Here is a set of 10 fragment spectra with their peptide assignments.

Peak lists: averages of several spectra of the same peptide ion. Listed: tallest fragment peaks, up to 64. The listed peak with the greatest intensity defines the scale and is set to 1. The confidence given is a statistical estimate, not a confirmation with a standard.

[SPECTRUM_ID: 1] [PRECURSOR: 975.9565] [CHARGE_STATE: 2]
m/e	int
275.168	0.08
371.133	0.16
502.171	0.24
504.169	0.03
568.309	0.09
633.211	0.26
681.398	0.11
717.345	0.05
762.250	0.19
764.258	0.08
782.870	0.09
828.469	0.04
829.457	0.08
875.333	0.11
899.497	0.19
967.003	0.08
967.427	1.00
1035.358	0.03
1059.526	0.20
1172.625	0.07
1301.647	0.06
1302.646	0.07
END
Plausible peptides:
  QMQMMELC(cam)AFLGHVGAK - very strong, 99%
Fragment ions: 275.17: y3 | 568.31: y6 | 681.40: y7 | 828.47: y8 | 899.50: y9 | 1059.53: y10 | 1172.63: y11 | 1301.65: y12 | 371.13: b3-NH3 | 502.17: b4-NH3 | 633.21: b5-NH3 | 762.25: b6-NH3 | 875.33: b7-NH3 | 1035.36: b8-NH3 | 967.43: prec-NH3++ | 1302.65: y12 iso1

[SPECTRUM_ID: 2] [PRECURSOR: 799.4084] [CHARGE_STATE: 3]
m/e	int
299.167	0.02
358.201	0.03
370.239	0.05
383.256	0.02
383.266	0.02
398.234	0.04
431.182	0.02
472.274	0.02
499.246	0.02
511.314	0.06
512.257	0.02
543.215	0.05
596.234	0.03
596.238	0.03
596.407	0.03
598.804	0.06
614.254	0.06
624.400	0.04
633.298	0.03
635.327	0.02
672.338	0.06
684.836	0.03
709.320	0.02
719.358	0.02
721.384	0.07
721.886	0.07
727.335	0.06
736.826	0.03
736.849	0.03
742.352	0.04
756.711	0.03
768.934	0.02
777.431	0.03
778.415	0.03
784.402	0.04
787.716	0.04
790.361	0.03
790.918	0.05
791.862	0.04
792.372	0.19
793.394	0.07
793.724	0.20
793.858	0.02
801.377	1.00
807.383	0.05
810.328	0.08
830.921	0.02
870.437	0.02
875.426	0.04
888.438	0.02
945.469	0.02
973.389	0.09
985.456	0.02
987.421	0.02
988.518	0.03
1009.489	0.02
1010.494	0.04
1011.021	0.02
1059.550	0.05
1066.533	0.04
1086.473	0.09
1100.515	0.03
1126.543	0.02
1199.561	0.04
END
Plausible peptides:
  QHLEIDAHIGGVNDIAFAHPNK - strong, 90%
Fragment ions: 358.20: y3 | 784.40: y7 | 1126.54: y10 | 830.92: y16++ | 888.44: y17++ | 1009.49: y19++ | 756.71: y21+++ | 807.38: b7 | 633.30: y12-NH3++ | 790.36: b7-NH3 | 793.39: prec-H2O+++ | 793.72: prec-NH3+++

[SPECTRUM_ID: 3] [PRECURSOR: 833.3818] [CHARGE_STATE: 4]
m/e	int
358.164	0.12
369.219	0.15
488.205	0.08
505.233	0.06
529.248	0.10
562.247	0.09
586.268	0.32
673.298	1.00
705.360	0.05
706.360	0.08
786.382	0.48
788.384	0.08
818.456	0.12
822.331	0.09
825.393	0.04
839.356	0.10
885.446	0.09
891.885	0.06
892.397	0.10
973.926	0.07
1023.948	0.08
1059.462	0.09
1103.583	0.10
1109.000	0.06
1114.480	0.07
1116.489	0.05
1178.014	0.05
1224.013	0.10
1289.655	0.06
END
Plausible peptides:
  SGNVFGNYFQVATYGESHGGGVGC(cam)VISGC(cam)PPR - strong, 90%
Fragment ions: 369.22: y3 | 529.25: y4 | 586.27: y5 | 673.30: y6 | 786.38: y7 | 885.45: y8 | 891.89: y18++ | 1023.95: y20++ | 1059.46: y21++ | 1109.00: y22++ | 358.16: b4 | 505.23: b5 | 839.36: b8 | 1114.48: b10 | 488.21: b5-NH3 | 822.33: b8-NH3 | 892.40: y18++ iso1

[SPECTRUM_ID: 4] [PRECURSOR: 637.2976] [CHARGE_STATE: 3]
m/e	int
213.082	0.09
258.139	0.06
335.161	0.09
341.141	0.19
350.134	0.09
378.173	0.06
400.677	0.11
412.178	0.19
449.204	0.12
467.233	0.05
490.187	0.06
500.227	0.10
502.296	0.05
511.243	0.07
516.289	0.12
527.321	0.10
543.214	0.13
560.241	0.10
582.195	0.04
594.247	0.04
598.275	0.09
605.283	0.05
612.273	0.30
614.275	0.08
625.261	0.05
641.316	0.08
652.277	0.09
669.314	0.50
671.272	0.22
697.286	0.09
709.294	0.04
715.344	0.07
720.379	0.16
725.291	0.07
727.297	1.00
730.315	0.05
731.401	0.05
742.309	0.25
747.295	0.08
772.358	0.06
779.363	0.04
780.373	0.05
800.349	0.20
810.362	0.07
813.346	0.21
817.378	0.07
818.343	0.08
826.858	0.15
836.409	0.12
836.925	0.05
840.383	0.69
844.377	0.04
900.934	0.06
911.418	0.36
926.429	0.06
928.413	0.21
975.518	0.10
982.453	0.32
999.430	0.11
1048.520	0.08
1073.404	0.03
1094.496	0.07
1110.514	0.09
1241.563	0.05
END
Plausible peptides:
  TGVPDQAMQAAIDYAC(cam)AK - very strong, 99%
Fragment ions: 378.17: y3 | 449.20: y4 | 612.27: y5 | 727.30: y6 | 840.38: y7 | 911.42: y8 | 982.45: y9 | 1110.51: y10 | 1241.56: y11 | 826.86: y15++ | 258.14: b3 | 598.28: b6 | 669.31: b7 | 800.35: b8 | 928.41: b9 | 999.43: b10 | 709.29: y6-H2O | 412.18: y7-NH3++ | 818.34: y15-NH3++ | 652.28: b7-NH3 | 641.32: a7 | 772.36: a8 | 213.08: internal PD | 341.14: internal PDQ | 350.13: internal DYA | 543.21: internal PDQAM | 671.27: internal PDQAMQ

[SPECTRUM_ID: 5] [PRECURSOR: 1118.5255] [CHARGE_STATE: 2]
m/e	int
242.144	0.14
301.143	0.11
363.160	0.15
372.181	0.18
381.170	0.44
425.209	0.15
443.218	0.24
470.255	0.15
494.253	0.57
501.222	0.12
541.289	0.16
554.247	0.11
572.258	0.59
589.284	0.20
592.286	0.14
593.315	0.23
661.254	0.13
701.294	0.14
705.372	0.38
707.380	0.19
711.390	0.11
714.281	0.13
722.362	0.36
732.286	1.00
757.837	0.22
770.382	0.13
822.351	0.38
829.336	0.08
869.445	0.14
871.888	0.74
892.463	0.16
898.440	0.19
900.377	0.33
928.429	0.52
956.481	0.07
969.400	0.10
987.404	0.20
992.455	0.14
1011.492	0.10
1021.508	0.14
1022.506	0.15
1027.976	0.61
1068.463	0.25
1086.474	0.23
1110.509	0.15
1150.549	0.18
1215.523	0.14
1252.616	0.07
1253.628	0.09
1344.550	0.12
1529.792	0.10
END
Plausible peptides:
  SAAAAAEC(cam)PASVEEGIEVLQAY - very strong, 99%
Fragment ions: 381.17: y3 | 494.25: y4 | 593.32: y5 | 722.36: y6 | 892.46: y8 | 1021.51: y9 | 1150.55: y10 | 301.14: b4 | 372.18: b5 | 443.22: b6 | 572.26: b7 | 732.29: b8 | 829.34: b9 | 900.38: b10 | 987.40: b11 | 1086.47: b12 | 1215.52: b13 | 1344.55: b14 | 363.16: y3-H2O | 425.21: b6-H2O | 554.25: b7-H2O | 714.28: b8-H2O | 969.40: b11-H2O | 1068.46: b12-H2O | 242.14: internal LQ | 470.26: internal EVLQ | 1022.51: y9 iso1

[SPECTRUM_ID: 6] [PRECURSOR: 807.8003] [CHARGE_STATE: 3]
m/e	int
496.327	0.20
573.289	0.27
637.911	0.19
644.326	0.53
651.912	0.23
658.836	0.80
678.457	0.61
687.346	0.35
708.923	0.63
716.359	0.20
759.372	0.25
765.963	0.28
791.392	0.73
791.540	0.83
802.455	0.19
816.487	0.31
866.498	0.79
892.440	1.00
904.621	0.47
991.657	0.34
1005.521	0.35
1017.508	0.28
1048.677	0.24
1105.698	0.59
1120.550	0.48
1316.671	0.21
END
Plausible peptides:
  RPVILVLLSGGPVDITFAQSNPK - very strong, 99%
Fragment ions: 573.29: y5 | 644.33: y6 | 791.39: y7 | 892.44: y8 | 1005.52: y9 | 1120.55: y10 | 1316.67: y12 | 658.84: y12++ | 687.35: y13++ | 759.37: y15++ | 678.46: b6 | 791.54: b7 | 904.62: b8 | 991.66: b9 | 496.33: b9++ | 1048.68: b10 | 1105.70: b11 | 708.92: b14++

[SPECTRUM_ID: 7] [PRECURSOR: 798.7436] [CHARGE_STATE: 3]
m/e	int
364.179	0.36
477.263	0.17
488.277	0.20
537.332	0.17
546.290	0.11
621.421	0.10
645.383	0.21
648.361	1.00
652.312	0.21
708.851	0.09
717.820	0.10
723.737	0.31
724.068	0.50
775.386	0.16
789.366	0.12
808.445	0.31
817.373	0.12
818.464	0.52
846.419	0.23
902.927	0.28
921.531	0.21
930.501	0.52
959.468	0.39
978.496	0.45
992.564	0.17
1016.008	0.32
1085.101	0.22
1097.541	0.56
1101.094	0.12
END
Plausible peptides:
  SLYLLDAHFNELC(cam)GLPSLFGK - strong, 90%
Fragment ions: 648.36: y6 | 818.46: y8 | 978.50: y9 | 546.29: y10++ | 902.93: y16++ | 959.47: y17++ | 1016.01: y18++ | 1097.54: y19++ | 364.18: b3 | 477.26: b4 | 652.31: b11++ | 708.85: b12++ | 817.37: b14++

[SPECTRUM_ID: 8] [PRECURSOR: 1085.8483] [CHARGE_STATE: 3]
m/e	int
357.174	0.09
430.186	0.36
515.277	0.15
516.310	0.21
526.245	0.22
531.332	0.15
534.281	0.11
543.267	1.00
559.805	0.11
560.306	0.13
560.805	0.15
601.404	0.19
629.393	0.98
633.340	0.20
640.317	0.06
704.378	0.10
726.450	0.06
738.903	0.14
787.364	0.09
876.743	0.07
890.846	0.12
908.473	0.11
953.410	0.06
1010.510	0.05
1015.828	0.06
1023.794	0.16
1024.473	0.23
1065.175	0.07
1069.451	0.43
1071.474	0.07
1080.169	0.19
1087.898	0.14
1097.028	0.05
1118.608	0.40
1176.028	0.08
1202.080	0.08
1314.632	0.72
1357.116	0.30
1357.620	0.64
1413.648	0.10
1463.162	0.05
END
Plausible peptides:
  SVDQLPM(ox)NYGDEHYDPLFPLGFGLTTQGK - strong, 90%
Fragment ions: 534.28: y5 | 704.38: y7 | 908.47: y9 | 1118.61: y11 | 559.81: y11++ | 633.34: y12++ | 1010.51: y18++ | 1357.12: y24++ | 1413.65: y25++ | 1023.79: y27+++ | 430.19: b4 | 543.27: b5 | 640.32: b6 | 787.36: b7 | 890.85: b15++ | 1069.45: b18++ | 526.25: b5-NH3 | 515.28: a5 | 1080.17: prec-NH3+++ | 357.17: internal DQL | 560.31: y11++ iso1 | 560.81: y11++ iso2 | 1357.62: y24++ iso1

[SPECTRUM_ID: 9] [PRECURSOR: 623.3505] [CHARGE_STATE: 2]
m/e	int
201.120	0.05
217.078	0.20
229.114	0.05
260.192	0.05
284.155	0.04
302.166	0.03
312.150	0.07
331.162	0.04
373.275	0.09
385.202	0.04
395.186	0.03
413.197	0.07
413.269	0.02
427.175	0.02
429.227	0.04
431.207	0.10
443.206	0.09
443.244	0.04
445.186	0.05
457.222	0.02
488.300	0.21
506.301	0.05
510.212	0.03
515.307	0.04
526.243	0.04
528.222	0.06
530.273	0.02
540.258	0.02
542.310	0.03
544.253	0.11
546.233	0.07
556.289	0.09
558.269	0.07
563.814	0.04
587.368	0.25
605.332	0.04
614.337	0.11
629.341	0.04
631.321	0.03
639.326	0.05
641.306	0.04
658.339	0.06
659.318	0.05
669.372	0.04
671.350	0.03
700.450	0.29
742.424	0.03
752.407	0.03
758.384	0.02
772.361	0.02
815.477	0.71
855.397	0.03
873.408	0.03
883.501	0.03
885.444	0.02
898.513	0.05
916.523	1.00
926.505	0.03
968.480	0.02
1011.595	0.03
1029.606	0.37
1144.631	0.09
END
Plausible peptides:
  TDLTDLVDLIK - very strong, 99%
Fragment ions: 260.19: y2 | 373.28: y3 | 488.30: y4 | 587.37: y5 | 700.45: y6 | 815.48: y7 | 916.52: y8 | 1029.61: y9 | 515.31: y9++ | 1144.63: y10 | 217.08: b2 | 431.21: b4 | 546.23: b5 | 659.32: b6 | 758.38: b7 | 873.41: b8 | 898.51: y8-H2O | 1011.60: y9-H2O | 506.30: y9-H2O++ | 563.81: y10-H2O++ | 312.15: b3-H2O | 413.20: b4-H2O | 528.22: b5-H2O | 641.31: b6-H2O | 855.40: b8-H2O | 968.48: b9-H2O | 302.17: a3 | 631.32: a6 | 614.34: prec-H2O++ | 201.12: internal DL-CO | 229.11: internal DL | 429.23: internal TDLV | 443.21: internal DLVD | 443.24: internal LTDL | 445.19: internal DLTD

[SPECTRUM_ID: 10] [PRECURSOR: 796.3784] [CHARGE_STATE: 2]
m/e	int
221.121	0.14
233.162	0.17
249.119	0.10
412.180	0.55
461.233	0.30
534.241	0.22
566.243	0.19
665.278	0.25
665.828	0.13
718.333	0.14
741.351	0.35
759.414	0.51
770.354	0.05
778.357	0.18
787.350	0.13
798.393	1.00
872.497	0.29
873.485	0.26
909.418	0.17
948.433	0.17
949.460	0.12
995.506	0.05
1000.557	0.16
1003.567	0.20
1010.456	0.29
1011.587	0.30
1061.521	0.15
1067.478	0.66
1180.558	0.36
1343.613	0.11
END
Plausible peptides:
  TFYLGTMLMTEER - very strong, 99%
Fragment ions: 534.24: y4 | 665.28: y5 | 778.36: y6 | 909.42: y7 | 1010.46: y8 | 1067.48: y9 | 1180.56: y10 | 1343.61: y11 | 249.12: b2 | 412.18: b3 | 221.12: a2 | 787.35: prec-H2O++

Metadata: Material from Zea mays was analysed. Fragment ions were generated by CID.